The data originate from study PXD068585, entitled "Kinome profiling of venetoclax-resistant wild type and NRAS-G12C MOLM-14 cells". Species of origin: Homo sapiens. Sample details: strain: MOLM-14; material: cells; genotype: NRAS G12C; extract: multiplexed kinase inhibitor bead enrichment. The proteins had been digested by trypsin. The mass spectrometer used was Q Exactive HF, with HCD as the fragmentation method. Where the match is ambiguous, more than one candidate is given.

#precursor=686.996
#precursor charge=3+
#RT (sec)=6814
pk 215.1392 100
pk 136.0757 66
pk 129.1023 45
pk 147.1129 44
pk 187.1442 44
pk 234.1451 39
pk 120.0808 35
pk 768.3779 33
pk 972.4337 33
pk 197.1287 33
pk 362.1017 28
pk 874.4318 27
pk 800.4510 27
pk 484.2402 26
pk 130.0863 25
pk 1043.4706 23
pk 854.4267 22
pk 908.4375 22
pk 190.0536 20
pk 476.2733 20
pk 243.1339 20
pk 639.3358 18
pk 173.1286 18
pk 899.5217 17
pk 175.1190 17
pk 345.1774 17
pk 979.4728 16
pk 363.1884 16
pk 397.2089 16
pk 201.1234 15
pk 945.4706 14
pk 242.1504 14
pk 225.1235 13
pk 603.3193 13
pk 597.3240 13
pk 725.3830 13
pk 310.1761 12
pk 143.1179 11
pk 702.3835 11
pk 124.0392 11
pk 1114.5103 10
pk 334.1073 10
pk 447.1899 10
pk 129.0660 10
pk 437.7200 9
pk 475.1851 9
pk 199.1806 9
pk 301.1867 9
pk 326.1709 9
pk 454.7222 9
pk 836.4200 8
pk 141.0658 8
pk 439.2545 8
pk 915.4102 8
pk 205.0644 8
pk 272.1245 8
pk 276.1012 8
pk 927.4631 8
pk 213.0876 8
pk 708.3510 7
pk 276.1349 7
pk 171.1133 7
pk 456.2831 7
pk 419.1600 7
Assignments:
- 147.11: y1+
- 234.15: y2+
- 363.19: y3+
- 476.27: y4+
- 639.34: y5+
- 768.38: y6+
- 915.41: y7+
- 972.43: y8+
- 1043.47: y9+
- 1114.51: y10+
- 979.47: y18++
- 215.14: b2+
- 456.28: b4+
- 603.32: b5+
- 702.38: b6+
- 874.43: b8+
- 945.47: b9+
- 129.10: y1-H2O+
- 130.09: y1-NH3+
- 345.18: y3-H2O+
- 908.44: y8-CH4SO+
- 197.13: b2-H2O+
- 439.25: b4-NH3+
- 927.46: b9-H2O+
- 187.14: a2+
- 129.07: internal-AG
- 205.06: internal-GM[+15.9949]
- 225.12: internal-LE-H2O
- 242.15: internal-LQ
- 243.13: internal-LE
- 272.12: internal-VGD
- 276.10: internal-QM[+15.9949]
- 334.11: internal-GM[+15.9949]E
- 419.16: internal-M[+15.9949]VGD
- 136.08: Y immonium
Candidates, best first:
#1 TLLQM[+15.9949]VGDAAAGM[+15.9949]EYLESK, 0.99
PTMs: oxidation on M5 and oxidation on M13
Chemical formula: C87H143N21O32S2
Intensity explained: 66%
From protein: Tyrosine-protein kinase Fes/Fps (FES, P07332)
Taxon: Homo sapiens
Residues the ladder does not order: L3-Q4, G7-D8